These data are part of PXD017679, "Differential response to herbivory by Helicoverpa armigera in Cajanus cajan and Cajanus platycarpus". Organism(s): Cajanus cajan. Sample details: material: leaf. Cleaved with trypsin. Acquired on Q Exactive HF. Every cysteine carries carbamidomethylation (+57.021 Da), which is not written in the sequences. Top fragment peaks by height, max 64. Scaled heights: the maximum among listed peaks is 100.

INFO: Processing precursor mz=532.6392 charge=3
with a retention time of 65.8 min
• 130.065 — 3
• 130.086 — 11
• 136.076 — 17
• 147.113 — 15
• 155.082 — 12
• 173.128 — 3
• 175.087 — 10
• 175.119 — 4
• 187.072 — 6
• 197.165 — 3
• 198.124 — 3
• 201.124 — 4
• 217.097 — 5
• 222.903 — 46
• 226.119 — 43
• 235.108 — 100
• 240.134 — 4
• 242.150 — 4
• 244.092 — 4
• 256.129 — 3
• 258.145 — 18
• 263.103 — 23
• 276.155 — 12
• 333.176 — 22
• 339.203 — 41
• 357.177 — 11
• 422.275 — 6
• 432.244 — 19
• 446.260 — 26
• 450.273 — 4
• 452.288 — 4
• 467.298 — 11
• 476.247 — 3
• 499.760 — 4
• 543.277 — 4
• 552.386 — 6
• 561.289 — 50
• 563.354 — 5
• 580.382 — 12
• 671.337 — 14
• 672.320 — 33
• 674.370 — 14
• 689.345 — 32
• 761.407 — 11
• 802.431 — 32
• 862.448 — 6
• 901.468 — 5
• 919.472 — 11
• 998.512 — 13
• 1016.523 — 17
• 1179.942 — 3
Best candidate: KLPQLPGTSIEGVEK (confidence 99%)
Molecular formula: C71H122N18O23
Precursor mass error: +1.7 ppm
Explained intensity: 38%
Bond coverage: 10 of 14
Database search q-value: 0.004
Specificity: one end was not made by the enzyme
Order not shown by the fragments: K1-Q4, G12-V13
Marked peaks:
  147.113 y1
  276.155 y2
  432.244 y4
  561.289 y5
  674.370 y6
  761.407 y7
  862.448 y8
  919.472 y9
  1016.523 y10
  467.298 b4
  580.382 b5
  130.086 y1-NH3
  258.145 y2-H2O
  543.277 y5-H2O
  901.468 y9-H2O
  998.512 y10-H2O
  499.760 y10-H2O^2
  450.273 b4-NH3
  563.354 b5-NH3
  552.386 a5
  256.129 PGT internal
  339.203 LPQ internal
  452.288 LPQL internal